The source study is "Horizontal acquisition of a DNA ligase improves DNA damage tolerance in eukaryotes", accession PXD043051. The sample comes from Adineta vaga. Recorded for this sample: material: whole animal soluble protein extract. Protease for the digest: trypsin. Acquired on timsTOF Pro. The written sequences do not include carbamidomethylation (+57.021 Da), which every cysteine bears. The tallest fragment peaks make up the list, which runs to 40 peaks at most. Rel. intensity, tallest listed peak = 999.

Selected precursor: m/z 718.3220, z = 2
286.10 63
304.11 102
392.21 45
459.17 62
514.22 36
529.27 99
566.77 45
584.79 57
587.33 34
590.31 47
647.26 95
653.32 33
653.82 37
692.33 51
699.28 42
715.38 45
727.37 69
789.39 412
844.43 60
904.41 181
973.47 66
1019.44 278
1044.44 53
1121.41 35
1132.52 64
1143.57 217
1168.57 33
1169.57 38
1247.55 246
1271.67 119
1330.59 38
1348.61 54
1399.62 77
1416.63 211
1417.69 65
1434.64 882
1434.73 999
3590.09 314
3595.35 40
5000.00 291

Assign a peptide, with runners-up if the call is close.
STDLDDPYHASSK
Conf.: 99%

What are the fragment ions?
[(392.21, "y4"), (529.27, "y5"), (692.33, "y6"), (789.39, "y7"), (904.41, "y8"), (1019.44, "y9"), (1132.52, "y10"), (566.77, "y10²⁺"), (1247.55, "y11"), (1348.61, "y12"), (304.11, "b3"), (647.26, "b6"), (1044.44, "b9"), (1330.59, "y12-H2O"), (286.10, "b3-H2O"), (514.22, "b5-H2O"), (459.17, "DLDD internal")]